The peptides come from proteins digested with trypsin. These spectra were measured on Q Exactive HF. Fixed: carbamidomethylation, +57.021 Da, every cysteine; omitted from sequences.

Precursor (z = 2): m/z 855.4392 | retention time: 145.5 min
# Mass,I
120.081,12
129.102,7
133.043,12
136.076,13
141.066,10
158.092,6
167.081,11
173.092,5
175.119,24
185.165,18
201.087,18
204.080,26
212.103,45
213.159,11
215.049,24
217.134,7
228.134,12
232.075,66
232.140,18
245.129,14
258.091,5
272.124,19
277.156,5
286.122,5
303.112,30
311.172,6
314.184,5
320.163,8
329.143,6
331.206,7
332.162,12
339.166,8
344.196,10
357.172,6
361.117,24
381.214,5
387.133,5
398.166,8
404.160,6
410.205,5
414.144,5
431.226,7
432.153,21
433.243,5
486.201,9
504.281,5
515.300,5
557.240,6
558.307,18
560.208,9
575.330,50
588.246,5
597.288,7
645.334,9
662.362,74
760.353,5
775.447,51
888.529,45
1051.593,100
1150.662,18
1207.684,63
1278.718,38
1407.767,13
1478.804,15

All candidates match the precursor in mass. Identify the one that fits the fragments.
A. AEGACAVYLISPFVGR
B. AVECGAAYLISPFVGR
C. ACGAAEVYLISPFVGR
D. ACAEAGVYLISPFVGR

(D)

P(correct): 0.99
Annotation: y(1)+ 175.119, y(2)+ 232.140, y(3)+ 331.206, y(5)+ 575.330, y(6)+ 662.362, y(7)+ 775.447, y(8)+ 888.529, y(9)+ 1051.593, y(10)+ 1150.662, y(11)+ 1207.684, y(12)+ 1278.718, y(13)+ 1407.767, y(14)+ 1478.804, b(2)+ 232.075, b(3)+ 303.112, b(4)+ 432.153, b(6)+ 560.208, y(1)-NH3+ 158.092, y(3)-NH3+ 314.184, y(5)-NH3+ 558.307, y(6)-NH3+ 645.334, b(4)-H2O+ 414.144, a(2)+ 204.080, a(4)+ 404.160, AE-CO internal 173.092, AE internal 201.087, PF-CO internal 217.134, AGV internal 228.134, PF internal 245.129, AEA internal 272.124, YL internal 277.156, AEAG internal 329.143, SPF internal 332.162, PFV internal 344.196, CAE internal 361.117, SPFV internal 431.226, GVYL internal 433.243, immonium F 120.081, immonium C(cam) 133.043, immonium Y 136.076